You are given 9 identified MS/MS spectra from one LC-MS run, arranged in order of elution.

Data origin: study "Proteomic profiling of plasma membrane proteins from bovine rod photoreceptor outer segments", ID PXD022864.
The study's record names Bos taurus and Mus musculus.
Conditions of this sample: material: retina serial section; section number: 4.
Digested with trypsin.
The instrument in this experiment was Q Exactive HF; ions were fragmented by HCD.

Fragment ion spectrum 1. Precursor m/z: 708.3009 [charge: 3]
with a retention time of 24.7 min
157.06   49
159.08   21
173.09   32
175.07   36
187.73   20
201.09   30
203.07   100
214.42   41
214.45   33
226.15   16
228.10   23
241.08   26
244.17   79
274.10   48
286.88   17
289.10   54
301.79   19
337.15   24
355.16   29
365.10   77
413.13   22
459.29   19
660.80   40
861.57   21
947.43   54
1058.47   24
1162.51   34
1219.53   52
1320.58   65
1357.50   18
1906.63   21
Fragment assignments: 244.17 y2, 459.29 y4, 947.43 y8, 1162.51 y10, 1219.53 y11, 1320.58 y12, 660.80 y12++, 203.07 b2, 274.10 b3, 226.15 y2-H2O, 1058.47 y9-NH3, 175.07 a2, 159.08 int. TG, 173.09 int. AE-CO, 201.09 int. AE
Rank 1: SDAEEDGVTGSQDEEDSKPK
Conf.: good
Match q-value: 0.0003 | Measured neutral mass: 2121.881 Da

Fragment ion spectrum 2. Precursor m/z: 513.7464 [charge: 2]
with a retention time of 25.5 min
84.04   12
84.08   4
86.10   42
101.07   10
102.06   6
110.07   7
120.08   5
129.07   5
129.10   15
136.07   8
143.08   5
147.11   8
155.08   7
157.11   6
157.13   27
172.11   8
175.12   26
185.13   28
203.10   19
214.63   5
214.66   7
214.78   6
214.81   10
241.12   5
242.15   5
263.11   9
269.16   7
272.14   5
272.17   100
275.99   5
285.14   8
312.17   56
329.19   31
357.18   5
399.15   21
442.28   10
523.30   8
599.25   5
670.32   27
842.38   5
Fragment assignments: 175.12 y1, 272.17 y2, 670.32 y6, 842.38 y8, 185.13 b2, 242.15 b3, 357.18 b4, 157.11 y1-H2O, 157.13 a2, 101.07 int. AG-CO, 129.07 int. AG, 155.08 int. PG, 399.15 int. DPGE, 84.04 E-H2O immonium, 86.10 L/I immonium, 102.06 E immonium
Rank 1: LAGDPGEDPR
Conf.: firm
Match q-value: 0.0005 | Measured neutral mass: 1025.478 Da

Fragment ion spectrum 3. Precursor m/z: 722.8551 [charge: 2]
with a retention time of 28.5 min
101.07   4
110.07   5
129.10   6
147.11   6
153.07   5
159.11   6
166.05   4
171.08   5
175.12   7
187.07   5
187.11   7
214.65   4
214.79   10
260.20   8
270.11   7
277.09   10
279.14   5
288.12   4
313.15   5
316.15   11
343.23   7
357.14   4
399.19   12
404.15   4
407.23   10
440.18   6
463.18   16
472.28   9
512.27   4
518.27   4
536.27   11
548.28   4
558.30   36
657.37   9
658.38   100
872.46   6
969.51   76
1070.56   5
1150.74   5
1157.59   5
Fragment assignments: 175.12 y1, 558.30 y6, 657.37 y7, 872.46 y9, 969.51 y10, 1070.56 y11, 1157.59 y12, 187.07 b2, 288.12 b3, 270.11 b3-H2O, 357.14 b4-H2O, 313.15 int. PSQ, 101.07 Q immonium
Rank 1: EGTSTPSQVPAGGTR
Conf.: firm
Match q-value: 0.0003 | Measured neutral mass: 1443.696 Da

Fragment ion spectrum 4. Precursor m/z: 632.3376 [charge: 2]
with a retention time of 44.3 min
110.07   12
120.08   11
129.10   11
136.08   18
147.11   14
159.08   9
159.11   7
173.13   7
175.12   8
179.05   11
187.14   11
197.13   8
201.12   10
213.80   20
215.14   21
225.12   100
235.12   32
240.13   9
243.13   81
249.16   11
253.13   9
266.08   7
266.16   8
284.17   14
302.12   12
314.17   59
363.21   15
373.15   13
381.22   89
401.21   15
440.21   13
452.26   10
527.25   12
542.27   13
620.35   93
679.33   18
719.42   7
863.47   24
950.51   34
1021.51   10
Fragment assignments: 147.11 y1, 284.17 y2, 381.22 y3, 452.26 y4, 620.35 y6, 719.42 y7, 863.47 y9, 950.51 y10, 243.13 b2, 314.17 b3, 401.21 b4, 129.10 y1-H2O, 266.16 y2-H2O, 363.21 y3-H2O, 225.12 b2-H2O, 440.21 b5-H2O, 527.25 b6-H2O, 215.14 a2, 159.08 int. AS, 197.13 int. VP, 235.12 int. PH, 240.13 int. PAA, 110.07 H immonium
Rank 1: (+42.01)-SLASGSVPAAPHK
Conf.: firm
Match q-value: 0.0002 | Measured neutral mass: 1262.661 Da

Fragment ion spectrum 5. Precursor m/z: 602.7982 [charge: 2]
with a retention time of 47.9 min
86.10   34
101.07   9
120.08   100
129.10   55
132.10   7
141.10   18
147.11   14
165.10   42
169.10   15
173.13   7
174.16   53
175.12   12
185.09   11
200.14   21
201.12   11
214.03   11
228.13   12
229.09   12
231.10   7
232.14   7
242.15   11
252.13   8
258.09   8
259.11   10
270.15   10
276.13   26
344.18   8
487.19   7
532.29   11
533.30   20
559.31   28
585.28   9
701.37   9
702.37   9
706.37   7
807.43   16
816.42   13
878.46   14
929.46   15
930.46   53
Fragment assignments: 175.12 y1, 232.14 y2, 701.37 y6, 929.46 y8, 276.13 b2, 259.11 b2-NH3, 487.19 b4-NH3, 585.28 b5-H2O, 86.10 L/I immonium, 101.07 Q immonium, 120.08 F immonium
Rank 1: FQNNVPC(+57.02)LGR
Conf.: good
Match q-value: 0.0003 | Measured neutral mass: 1203.582 Da

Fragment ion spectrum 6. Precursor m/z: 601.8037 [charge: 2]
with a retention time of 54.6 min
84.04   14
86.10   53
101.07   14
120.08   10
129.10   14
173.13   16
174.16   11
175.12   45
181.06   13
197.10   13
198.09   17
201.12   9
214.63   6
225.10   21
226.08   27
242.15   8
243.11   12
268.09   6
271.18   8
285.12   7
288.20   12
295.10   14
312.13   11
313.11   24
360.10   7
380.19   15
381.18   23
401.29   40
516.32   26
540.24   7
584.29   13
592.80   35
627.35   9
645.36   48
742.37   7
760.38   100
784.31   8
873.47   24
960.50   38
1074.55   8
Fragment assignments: 175.12 y1, 288.20 y2, 401.29 y3, 516.32 y4, 645.36 y5, 760.38 y6, 873.47 y7, 960.50 y8, 1074.55 y9, 243.11 b2, 271.18 y2-NH3, 627.35 y5-H2O, 742.37 y6-H2O, 225.10 b2-H2O, 226.08 b2-NH3, 312.13 b3-H2O, 313.11 b3-NH3, 540.24 b5-H2O, 784.31 b7-H2O, 101.07 a1, 592.80 parent-H2O++, 173.13 int. SL-CO, 201.12 int. SL, 360.10 int. DED, 84.04 E-H2O immonium, 86.10 L/I immonium
Rank 1: QNSLDEDLIR
Conf.: firm
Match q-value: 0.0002 | Measured neutral mass: 1201.593 Da

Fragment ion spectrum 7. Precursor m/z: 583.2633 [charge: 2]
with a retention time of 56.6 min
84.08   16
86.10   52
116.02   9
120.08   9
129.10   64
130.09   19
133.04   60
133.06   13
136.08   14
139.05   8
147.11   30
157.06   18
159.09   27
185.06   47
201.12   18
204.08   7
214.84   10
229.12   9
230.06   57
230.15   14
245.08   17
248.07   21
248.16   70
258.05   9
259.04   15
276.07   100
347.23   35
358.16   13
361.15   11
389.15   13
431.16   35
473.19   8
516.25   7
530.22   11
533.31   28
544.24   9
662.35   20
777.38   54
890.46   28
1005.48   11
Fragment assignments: 147.11 y1, 248.16 y2, 347.23 y3, 533.31 y4, 662.35 y5, 777.38 y6, 890.46 y7, 1005.48 y8, 276.07 b2, 389.15 b3, 129.10 y1-H2O, 130.09 y1-NH3, 230.15 y2-H2O, 258.05 b2-H2O, 133.04 a1, 248.07 a2, 361.15 a3, 201.12 int. VT, 229.12 int. DI, 245.08 int. DE, 358.16 int. IDE, 431.16 int. DEW, 473.19 int. DIDE, 516.25 int. EWVT, 530.22 int. DEWV, 544.24 int. IDEW, 84.08 K-NH3 immonium, 86.10 L/I immonium, 159.09 W immonium
Rank 1: C(+57.02)DIDEWVTK
Conf.: firm
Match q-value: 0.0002 | Measured neutral mass: 1164.512 Da

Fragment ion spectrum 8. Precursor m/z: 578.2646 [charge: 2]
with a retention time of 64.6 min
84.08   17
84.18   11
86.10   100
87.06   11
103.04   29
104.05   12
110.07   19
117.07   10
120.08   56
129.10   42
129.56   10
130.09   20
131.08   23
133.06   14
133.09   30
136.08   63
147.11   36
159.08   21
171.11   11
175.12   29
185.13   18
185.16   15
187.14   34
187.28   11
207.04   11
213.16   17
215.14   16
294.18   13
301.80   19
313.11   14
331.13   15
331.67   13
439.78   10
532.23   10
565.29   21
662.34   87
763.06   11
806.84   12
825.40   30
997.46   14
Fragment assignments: 175.12 y1, 565.29 y4, 662.34 y5, 331.67 y5++, 825.40 y6, 997.46 y8, 159.08 b2, 331.13 b4, 313.11 b4-H2O, 131.08 a2, 120.08 F immonium, 136.08 Y immonium
Rank 1: GTGDYPWGFR
Conf.: firm
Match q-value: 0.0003 | Measured neutral mass: 1154.515 Da

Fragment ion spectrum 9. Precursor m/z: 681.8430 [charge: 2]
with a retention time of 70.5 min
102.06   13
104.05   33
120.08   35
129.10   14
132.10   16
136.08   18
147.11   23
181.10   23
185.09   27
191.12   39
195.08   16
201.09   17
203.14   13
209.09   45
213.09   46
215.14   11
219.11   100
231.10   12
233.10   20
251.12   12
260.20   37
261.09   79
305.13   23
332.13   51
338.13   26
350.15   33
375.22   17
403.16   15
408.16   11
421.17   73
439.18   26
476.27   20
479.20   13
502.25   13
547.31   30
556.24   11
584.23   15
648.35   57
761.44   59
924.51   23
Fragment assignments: 147.11 y1, 260.20 y2, 375.22 y3, 476.27 y4, 547.31 y5, 648.35 y6, 761.44 y7, 924.51 y8, 209.09 b2, 338.13 b3, 439.18 b4, 129.10 y1-H2O, 421.17 b4-H2O, 584.23 b5-H2O, 181.10 a2, 213.09 int. ET-H2O, 215.14 int. LT, 231.10 int. ET, 102.06 E immonium, 136.08 Y immonium
Rank 1: (-17.03)-QPETYLTATDLK
Conf.: firm
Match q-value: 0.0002 | Measured neutral mass: 1361.671 Da